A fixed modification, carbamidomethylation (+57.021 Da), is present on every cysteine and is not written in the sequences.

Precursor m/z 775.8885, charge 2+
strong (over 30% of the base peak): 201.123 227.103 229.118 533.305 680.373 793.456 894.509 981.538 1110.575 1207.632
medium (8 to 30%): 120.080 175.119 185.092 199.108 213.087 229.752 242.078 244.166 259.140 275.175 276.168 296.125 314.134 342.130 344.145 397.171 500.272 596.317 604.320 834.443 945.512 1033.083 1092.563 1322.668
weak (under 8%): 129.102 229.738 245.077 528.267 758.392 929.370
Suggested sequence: VEDPESTLFGSITR (99%)
Modified residues: none | Monoisotopic mass: 1549.7624 Da | Mass error: +0.0 ppm | Matched intensity: 86% | Precursor neutral mass: 1549.762 Da | Stretches of unproven order: V1-E2, G10-I12
Ions assigned:
1207.632,y11
981.538,y9
680.373,y6
533.305,y5
227.103,internal-PE
1110.575,y10
793.456,y7
894.509,y8
229.118,b2
201.123,a2
1322.668,y12
175.119,y1
342.130,internal-EDP
213.087,internal-DP
199.108,internal-PE-CO
344.145,b3
314.134,internal-PES
120.080,imm(F)
604.320,y11^2
259.140,y2-NH3
185.092,internal-DP-CO
276.168,y2
1092.563,y10-H2O
296.125,internal-PES-H2O
245.077,internal-ED
528.267,internal-PESTL

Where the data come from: The enzyme used for digestion was trypsin. The data come from Q Exactive.